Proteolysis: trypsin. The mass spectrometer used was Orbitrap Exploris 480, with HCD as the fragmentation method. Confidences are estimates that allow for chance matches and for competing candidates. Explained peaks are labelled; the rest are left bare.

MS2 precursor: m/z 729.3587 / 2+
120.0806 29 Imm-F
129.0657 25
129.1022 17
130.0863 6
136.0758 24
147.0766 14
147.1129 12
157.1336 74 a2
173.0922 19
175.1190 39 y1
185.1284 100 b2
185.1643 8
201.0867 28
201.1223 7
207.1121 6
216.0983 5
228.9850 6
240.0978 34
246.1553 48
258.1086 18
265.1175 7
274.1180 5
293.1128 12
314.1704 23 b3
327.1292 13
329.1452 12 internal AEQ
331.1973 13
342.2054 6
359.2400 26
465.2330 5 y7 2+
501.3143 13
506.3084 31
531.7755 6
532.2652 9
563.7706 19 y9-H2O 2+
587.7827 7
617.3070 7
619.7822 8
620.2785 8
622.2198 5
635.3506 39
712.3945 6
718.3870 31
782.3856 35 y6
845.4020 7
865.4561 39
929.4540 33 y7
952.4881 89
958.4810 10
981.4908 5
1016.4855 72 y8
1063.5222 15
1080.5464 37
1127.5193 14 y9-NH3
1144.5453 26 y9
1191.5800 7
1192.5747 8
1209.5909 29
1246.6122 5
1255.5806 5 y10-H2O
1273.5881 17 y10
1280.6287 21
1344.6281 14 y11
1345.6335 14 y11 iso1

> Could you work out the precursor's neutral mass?
With 1.00728 as the proton mass, (m/z − 1.00728) × 2 = 1456.703 Da.

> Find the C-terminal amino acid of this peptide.
Arginine, R.

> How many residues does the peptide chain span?
It contains 12 residues.

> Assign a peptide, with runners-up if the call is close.
1) IAEQSFMEFISR	99%

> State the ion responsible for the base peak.
m/z 185.1284 is identified as b2, representing the first 2 residues (IA), charge 1+.

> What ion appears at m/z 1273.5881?
Peak m/z 1273.5881 -> y10: the last 10 residues (EQSFMEFISR), charge 1+.

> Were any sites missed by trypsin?
Missed cleavages: none.